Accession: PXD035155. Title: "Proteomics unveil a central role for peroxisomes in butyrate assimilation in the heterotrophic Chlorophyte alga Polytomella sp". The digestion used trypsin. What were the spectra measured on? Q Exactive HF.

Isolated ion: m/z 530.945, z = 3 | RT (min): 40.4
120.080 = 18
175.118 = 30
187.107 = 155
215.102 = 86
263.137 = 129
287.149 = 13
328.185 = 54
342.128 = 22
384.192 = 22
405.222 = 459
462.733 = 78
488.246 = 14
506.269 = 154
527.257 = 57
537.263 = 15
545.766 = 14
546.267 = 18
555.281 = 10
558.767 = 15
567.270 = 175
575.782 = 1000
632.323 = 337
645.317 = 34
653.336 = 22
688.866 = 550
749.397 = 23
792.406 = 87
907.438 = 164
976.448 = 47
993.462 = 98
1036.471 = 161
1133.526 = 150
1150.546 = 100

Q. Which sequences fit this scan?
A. DVLLPEDFRPSFR
Estimated confidence: 99%

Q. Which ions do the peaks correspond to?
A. 175.12 is y1, 506.27 is y4, 405.22 is y6 2+, 462.73 is y7 2+, 527.26 is y8 2+, 575.78 is y9 2+, 632.32 is y10 2+, 688.87 is y11 2+, 215.10 is b2, 328.19 is b3, 792.41 is y6-NH3, 907.44 is y7-NH3, 1036.47 is y8-NH3, 1133.53 is y9-NH3, 567.27 is y9-NH3 2+, 187.11 is a2, 342.13 is internal PED, 120.08 is immonium F

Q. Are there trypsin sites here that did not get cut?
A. No.

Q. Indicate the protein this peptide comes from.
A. Uncharacterized protein (PPAR00522_LOCUS296, A0A7S0YD35, Polytomella parva), residues 180 to 192.